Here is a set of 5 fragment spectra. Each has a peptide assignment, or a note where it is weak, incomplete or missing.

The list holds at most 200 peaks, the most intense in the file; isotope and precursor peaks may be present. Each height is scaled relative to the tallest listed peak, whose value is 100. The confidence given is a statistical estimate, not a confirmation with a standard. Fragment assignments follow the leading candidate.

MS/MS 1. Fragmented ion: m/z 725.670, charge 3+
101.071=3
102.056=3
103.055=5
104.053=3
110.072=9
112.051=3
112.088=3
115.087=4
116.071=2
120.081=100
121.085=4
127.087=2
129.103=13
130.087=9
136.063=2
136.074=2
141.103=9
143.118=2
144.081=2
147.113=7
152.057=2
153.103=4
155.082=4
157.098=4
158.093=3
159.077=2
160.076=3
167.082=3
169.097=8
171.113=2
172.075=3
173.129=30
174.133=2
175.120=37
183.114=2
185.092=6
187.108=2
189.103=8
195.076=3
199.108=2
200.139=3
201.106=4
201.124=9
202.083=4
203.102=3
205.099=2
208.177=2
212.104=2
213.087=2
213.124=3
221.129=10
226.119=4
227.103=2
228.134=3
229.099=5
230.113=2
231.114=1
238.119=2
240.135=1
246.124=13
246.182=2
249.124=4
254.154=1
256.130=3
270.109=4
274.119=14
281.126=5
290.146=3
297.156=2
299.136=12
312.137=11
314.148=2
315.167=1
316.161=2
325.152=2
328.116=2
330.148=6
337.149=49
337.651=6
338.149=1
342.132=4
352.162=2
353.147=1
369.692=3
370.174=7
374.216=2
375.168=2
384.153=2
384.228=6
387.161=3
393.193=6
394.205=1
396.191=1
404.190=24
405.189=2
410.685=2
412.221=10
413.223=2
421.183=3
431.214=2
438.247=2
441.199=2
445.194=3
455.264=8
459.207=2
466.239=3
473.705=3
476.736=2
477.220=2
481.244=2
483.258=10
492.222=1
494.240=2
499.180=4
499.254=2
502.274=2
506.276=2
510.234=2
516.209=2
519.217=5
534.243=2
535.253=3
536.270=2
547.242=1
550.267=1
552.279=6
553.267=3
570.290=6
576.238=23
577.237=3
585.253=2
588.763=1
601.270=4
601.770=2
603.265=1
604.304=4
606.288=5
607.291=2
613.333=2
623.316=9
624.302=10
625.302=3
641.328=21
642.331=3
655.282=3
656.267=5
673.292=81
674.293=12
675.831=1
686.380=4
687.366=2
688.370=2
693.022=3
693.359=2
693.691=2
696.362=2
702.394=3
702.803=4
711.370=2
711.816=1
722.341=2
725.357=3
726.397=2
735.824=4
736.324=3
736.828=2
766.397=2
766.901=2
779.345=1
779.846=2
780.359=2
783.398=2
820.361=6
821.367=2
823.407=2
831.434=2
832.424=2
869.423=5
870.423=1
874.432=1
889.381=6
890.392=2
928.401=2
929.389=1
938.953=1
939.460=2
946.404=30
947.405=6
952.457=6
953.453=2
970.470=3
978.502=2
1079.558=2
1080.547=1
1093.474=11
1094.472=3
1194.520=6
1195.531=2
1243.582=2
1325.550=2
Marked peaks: imm Q at 101.07, imm E at 102.06, imm R-NH3 at 112.09, imm F at 120.08, imm F M+1 at 121.09, y1-NH3 at 158.09, a2 at 173.13, a2 M+1 at 174.13, y1 at 175.12, b2-H2O at 183.11, b2 at 201.12, y3 at 374.22, b4 at 431.21, int IETD at 459.21, y8-NH3++ at 481.24, y4 at 502.27, b11-H3PO4++ at 550.27, y12-H2O++ at 687.37, precursor-H3PO4+++ at 693.02, precursor-H3PO4+++ M+1 at 693.36, precursor-H3PO4+++ M+2 at 693.69, y12++ at 696.36, y6 at 702.39, y14-H3PO4++ at 766.40, y14-H3PO4++ M+1 at 766.90, y7 at 831.43, y16-H3PO4++ at 874.43, b17-NH3++ at 928.40, y17-H3PO4++ at 938.95, y17-H3PO4++ M+1 at 939.46, y8 at 978.50, y9 at 1079.56
Suggested sequence: SIETDAS[+79.9663]PSKTFESLQAQR, 20% / SIETDASPSKT[+79.9663]FESLQAQR, 10% / EVNGGLASGVAT[+79.9663]PKPNPLEED via the M+1 peak, 10% / SIETDASPSKTFES[+79.9663]LQAQR, 5% / none of these, 55%

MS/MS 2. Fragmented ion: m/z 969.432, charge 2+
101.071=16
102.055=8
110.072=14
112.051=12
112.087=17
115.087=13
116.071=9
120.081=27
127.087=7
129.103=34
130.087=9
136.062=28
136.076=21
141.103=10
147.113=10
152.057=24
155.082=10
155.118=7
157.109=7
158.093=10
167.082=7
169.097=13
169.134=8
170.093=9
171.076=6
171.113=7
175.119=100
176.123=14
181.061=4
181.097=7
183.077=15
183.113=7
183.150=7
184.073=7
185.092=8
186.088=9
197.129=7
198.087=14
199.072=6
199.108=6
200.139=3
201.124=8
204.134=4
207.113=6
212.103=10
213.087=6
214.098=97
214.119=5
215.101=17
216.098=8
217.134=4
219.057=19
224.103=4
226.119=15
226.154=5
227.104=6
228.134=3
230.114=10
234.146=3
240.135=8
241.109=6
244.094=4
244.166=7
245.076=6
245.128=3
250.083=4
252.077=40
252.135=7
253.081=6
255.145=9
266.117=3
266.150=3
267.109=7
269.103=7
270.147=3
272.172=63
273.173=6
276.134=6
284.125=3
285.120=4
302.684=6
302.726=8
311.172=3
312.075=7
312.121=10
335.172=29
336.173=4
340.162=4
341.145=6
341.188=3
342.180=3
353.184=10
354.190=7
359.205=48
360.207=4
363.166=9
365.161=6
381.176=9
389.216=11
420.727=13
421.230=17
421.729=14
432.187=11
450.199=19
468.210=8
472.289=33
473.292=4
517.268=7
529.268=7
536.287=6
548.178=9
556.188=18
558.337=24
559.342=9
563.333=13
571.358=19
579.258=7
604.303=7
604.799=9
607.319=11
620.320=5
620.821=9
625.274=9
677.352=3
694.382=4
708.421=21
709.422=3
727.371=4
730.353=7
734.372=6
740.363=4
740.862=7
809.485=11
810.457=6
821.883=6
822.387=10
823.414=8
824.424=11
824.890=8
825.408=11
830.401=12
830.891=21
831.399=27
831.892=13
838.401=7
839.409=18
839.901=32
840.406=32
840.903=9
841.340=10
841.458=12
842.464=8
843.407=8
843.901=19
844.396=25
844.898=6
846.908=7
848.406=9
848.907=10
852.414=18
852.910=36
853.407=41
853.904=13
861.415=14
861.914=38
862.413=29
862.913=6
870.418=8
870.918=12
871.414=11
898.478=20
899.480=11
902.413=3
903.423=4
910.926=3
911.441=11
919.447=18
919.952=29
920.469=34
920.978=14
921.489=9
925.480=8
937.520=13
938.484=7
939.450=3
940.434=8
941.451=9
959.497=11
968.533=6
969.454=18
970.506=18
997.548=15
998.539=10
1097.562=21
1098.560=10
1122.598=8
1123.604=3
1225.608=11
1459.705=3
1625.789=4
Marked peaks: imm Q at 101.07, imm H at 110.07, imm R-NH3 at 112.09, imm F at 120.08, y1-H2O at 157.11, y1-NH3 at 158.09, a2 at 171.08, y1 at 175.12, y1 M+1 at 176.12, b2-H2O at 181.06, b2 at 199.07, y2-NH3 at 255.15, y2 at 272.17, y2 M+1 at 273.17, y3-H2O at 341.19, y3-NH3 at 342.18, y3 at 359.21, y3 M+1 at 360.21, b4-H2O at 381.18, b5-H3PO4 at 468.21, y4 at 472.29, y4 M+1 at 473.29, b5-H2O at 548.18, y5 at 571.36, y10-H2O++ at 604.30, y10-NH3++ at 604.80, y6 at 708.42, y6 M+1 at 709.42, y8 at 937.52, y9 at 1097.56, y9 M+1 at 1098.56, y10 at 1225.61
Suggested sequence: [-17.0265]-QSSLS[+79.9663]FQC[+57.0215]QTHVLSPR, 60% / [-17.0265]-QSS[+79.9663]LSFQC[+57.0215]QTHVLSPR, 20% / [-17.0265]-QS[+79.9663]SLSFQC[+57.0215]QTHVLSPR, 15%
The fragments leave the site open.
Organism: Neurospora crassa

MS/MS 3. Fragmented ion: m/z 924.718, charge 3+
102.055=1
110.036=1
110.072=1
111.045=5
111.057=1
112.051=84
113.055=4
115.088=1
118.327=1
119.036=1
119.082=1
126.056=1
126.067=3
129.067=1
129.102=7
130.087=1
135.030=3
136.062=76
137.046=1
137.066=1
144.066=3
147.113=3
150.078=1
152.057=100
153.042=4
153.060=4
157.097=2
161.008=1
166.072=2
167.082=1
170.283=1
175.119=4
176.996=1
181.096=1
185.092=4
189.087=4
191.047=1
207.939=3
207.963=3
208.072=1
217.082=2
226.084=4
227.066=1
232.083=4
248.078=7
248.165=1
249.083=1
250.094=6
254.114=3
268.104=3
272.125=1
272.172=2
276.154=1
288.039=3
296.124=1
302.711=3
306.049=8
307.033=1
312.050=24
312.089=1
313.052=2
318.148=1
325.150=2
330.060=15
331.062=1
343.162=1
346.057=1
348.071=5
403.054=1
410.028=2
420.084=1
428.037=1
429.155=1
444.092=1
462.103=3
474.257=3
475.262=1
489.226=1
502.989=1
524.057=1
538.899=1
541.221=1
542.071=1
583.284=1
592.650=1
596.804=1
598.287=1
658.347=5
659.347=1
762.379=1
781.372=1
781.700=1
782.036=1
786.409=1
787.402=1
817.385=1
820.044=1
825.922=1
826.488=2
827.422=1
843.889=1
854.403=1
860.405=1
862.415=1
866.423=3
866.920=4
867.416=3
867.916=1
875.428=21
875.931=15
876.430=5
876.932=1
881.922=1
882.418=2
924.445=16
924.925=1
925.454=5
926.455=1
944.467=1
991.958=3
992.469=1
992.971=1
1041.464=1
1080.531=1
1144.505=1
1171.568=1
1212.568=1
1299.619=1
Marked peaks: imm E at 102.06, imm H at 110.07, y1-H2O at 129.10, y1-NH3 at 130.09, y1 at 147.11, a2 at 189.09, b2 at 217.08, y2 at 276.15, b3-H2O at 296.12, y4 at 474.26, y4 M+1 at 475.26, b6-H3PO4 at 541.22, y13-NH3++ at 598.29, y6 at 658.35, y6 M+1 at 659.35, y8 at 786.41, y18-H3PO4++ at 881.92, y18-H3PO4++ M+1 at 882.42, y10 at 944.47, y13 at 1212.57
Suggested sequence: DTPS[+79.9663]SASSVHSEKS[+79.9663]GPNGTGAPSPTEK, 25% / DTPSS[+79.9663]ASSVHSEKS[+79.9663]GPNGTGAPSPTEK, 15% / DTPSSAS[+79.9663]SVHSEKS[+79.9663]GPNGTGAPSPTEK, 10% / DT[+79.9663]PSSASSVHSEKS[+79.9663]GPNGTGAPSPTEK, 10% / none of these, 40%
The fragments leave the site open.

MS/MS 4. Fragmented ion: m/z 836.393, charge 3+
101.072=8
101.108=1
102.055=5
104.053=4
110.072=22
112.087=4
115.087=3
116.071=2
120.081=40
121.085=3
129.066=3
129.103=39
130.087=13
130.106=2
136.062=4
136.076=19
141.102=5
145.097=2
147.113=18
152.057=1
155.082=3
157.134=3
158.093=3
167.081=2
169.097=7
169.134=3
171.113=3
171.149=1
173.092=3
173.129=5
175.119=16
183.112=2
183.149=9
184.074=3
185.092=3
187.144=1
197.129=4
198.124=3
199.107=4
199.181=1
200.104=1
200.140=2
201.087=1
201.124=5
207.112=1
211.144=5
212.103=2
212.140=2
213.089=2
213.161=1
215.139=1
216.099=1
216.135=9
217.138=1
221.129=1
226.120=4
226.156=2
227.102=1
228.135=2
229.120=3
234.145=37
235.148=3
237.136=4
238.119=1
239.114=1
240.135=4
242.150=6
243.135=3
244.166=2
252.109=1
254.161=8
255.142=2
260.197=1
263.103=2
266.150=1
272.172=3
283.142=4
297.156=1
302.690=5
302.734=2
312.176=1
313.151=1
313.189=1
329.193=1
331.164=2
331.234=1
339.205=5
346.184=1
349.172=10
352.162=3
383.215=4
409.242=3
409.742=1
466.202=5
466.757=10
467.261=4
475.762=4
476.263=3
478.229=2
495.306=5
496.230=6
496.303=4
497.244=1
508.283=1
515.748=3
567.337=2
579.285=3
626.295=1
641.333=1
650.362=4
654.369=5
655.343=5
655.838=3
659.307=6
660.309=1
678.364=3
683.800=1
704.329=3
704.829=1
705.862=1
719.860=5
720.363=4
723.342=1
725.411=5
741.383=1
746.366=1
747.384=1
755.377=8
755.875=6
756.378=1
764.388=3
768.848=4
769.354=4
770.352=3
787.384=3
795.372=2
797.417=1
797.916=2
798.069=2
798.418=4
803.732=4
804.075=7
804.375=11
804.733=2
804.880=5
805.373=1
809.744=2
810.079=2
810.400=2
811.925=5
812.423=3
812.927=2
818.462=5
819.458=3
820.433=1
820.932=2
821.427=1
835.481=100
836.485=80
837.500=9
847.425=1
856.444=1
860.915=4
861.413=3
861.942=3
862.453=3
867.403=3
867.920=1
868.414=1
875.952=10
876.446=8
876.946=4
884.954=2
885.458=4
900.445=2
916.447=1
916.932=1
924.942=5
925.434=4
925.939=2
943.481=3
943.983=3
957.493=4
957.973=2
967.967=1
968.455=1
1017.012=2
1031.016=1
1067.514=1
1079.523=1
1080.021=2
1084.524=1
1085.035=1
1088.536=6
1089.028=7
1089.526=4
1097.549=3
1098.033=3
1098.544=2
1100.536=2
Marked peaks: a2 at 101.07, imm K at 101.11, imm E at 102.06, imm R-NH3 at 112.09, imm F at 120.08, imm F M+1 at 121.09, b2 at 129.07, y1-H2O at 129.10, y1-NH3 at 130.09, y1-H2O M+1 at 130.11, imm Y at 136.08, y1 at 147.11, int EA-CO at 173.09, int IP-CO at 183.15, int EA at 201.09, int IP at 211.14, y2-H2O at 216.14, y2-H2O M+1 at 217.14, y2 at 234.15, y2 M+1 at 235.15, b3 at 242.15, int PR at 254.16, int FD at 263.10, int ALQ at 313.19, y3-H2O at 331.16, b4 at 339.21, y3 at 349.17, b8-H3PO4++ at 409.24, b8-H3PO4++ M+1 at 409.74, b9-H3PO4++ at 466.76, b9-H3PO4++ M+1 at 467.26, y4-H2O at 478.23, b5 at 495.31, b9++ at 515.75, b12-H3PO4++ at 655.34, y5 at 659.31, y5 M+1 at 660.31, b12++ at 704.33, b12++ M+1 at 704.83, b13-H3PO4++ at 719.86, b13-H3PO4++ M+1 at 720.36, b14-H3PO4++ at 755.38, b14-H3PO4++ M+1 at 755.88, b14-H3PO4++ M+2 at 756.38, b13++ at 768.85, y6-H2O at 769.35, y6-H2O M+1 at 770.35, b14-H2O++ at 795.37, precursor-H3PO4+++ at 803.73, b14++ at 804.38, b14++ M+1 at 804.88, b15-H3PO4++ at 811.93, b15-H3PO4++ M+1 at 812.42, b15-H3PO4++ M+2 at 812.93, b15++ at 860.92, b15++ M+1 at 861.41, b16-H3PO4++ at 875.95, b16-H3PO4++ M+1 at 876.45, b16-H3PO4++ M+2 at 876.95, y7 at 900.45, b16++ at 924.94, b17-H3PO4++ at 957.49, b18-H3PO4++ at 1031.02, b18++ at 1080.02, y18-H3PO4++ at 1084.52, y18-H3PO4++ M+1 at 1085.04, b19-H3PO4++ at 1088.54, y9 at 1100.54
Suggested sequence: GAIPRPRS[+79.9663]DTFEEALQYFDSK, 95%
Modified residues: phosphorylation on S8; Formula: C108H164N29O38P; Organism: Neurospora crassa

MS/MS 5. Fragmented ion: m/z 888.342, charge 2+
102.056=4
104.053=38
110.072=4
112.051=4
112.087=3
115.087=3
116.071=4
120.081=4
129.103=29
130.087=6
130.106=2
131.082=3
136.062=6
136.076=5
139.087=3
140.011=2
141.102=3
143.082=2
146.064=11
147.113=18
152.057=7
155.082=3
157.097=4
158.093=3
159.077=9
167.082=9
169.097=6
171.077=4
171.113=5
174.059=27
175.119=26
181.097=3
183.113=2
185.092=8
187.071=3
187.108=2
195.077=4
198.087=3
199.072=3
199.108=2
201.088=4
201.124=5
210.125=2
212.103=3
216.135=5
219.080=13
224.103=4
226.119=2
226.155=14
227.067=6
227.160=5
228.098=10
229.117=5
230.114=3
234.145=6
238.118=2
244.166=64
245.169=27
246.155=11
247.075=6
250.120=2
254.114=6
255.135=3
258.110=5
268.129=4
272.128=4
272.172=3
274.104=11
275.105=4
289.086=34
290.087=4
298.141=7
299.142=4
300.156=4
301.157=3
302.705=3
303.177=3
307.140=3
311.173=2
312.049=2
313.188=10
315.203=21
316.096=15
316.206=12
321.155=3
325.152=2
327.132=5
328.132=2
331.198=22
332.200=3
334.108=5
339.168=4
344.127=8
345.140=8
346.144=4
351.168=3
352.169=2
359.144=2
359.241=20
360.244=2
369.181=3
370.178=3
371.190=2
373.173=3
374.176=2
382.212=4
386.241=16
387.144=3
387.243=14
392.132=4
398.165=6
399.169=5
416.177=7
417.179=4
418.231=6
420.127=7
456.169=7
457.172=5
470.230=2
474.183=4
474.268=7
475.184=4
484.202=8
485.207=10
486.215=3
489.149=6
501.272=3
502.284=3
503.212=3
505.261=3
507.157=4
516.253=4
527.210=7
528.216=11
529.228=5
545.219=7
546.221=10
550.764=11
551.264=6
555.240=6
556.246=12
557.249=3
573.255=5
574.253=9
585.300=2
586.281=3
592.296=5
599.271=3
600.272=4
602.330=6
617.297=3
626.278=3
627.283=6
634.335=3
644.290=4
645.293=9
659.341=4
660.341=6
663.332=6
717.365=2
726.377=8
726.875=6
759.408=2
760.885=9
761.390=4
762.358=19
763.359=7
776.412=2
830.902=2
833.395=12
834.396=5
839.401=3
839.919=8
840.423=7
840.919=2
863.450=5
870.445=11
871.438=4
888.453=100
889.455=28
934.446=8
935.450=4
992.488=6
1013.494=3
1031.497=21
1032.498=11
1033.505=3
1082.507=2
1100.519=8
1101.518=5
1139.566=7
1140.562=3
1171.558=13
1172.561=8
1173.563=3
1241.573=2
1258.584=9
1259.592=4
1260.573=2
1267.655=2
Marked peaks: imm M at 104.05, imm R-NH3 at 112.09, a1 at 146.06, y1-NH3 at 158.09, b1 at 174.06, y1 at 175.12, y2 at 246.16, b2 at 289.09, b2 M+1 at 290.09, int DLA at 300.16, int DMS-H2O at 316.10, int DMS at 334.11, y3 at 359.24, y3 M+1 at 360.24, a3 at 392.13, b3 at 420.13, y4 at 474.27, b4-H2O at 489.15, b4 at 507.16, y9++ at 516.25, y10-H3PO4++ at 550.76, y10-H3PO4++ M+1 at 551.26, y5-NH3 at 585.30, y11-H3PO4++ at 586.28, y5 at 602.33, y6 at 762.36, y6 M+1 at 763.36, y7 at 833.40, y7 M+1 at 834.40, y8 at 934.45, y8 M+1 at 935.45, y9-H2O at 1013.49, y9 at 1031.50, y9 M+1 at 1032.50, y9 M+2 at 1033.51, y10-H3PO4 at 1100.52, y10-H3PO4 M+1 at 1101.52, y11-H3PO4 at 1171.56, y11-H3PO4 M+1 at 1172.56, y11-H3PO4 M+2 at 1173.56, y12-H3PO4 at 1258.58, y12-H3PO4 M+1 at 1259.59
Suggested sequence: [+42.0106]-MDMSAS[+79.9663]PTAC[+57.0215]QDLAR, 99%
Modified residues: acetylation on the N-terminus, phosphorylation on S6 and carbamidomethylation on C10; Formula: C66H111N20O29PS3; Organism: Neurospora crassa

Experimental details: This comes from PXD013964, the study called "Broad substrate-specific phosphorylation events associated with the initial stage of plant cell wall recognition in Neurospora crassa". Sample source (organism): Neurospora crassa. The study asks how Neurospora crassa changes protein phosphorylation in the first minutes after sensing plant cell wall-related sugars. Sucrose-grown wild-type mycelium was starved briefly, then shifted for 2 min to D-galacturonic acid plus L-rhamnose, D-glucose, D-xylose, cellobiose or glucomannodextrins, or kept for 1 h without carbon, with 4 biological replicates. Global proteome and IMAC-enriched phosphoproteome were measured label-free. The protease here was trypsin. Data were collected on Q Exactive.